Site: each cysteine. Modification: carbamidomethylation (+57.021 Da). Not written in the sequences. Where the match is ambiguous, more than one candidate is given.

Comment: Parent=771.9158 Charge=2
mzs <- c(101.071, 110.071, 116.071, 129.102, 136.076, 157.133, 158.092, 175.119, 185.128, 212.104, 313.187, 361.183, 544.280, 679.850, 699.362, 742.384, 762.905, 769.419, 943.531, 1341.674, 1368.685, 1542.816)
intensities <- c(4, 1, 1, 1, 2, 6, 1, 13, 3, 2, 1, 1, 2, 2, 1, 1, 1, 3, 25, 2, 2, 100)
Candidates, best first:
1) AIQTAN(+0.98)LALERADR 85%
Monoisotopic mass: 1541.8162 Da; Matched intensity: 92%; Bonds covered: 5 of 13; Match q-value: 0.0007; Protein: phosphoglycerate mutase (2,3-diphosphoglycerate-dependent) (DASC09_027150, A0AAV5QM16); Location: 62-75; Order not fixed by the main ion series: A1-I2, T4-N6, L7-R11, A12-D13
Matched peaks: 1542.816 parent, 943.531 y8, 175.119 y1, 157.133 a2, 101.071 imm(Q), 185.128 b2, 1341.674 y12-NH3, 679.850 y12++, 313.187 b3, 158.092 y1-NH3, 361.183 y3, 742.384 y6-NH3, 762.905 parent-H2O++

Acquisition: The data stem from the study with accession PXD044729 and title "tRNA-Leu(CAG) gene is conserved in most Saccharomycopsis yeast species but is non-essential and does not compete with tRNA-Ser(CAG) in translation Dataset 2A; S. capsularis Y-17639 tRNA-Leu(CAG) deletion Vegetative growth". The sample was taken from Saccharomycopsis capsularis. The study asks whether the conserved tRNA-Leu(CAG) gene in Saccharomycopsis yeasts, which translate CUG as serine, contributes to leucine translation at CUG codons. This dataset covers proteomics of an S. capsularis strain with the single tRNA-Leu(CAG) gene deleted, grown vegetatively, to check the amino acid identity at CUG sites. Sample details: strain: NRRL Y-17639; genotype: tRNA-Leu(CAG) deletion; material: cells; medium: YPD agar; time: 3 days vegetative growth. Digestion enzyme: trypsin. The experiment used Q Exactive as its mass spectrometer. The peak lists were processed by MaxQuant, which moves fragments of known charge to their 1+ m/z.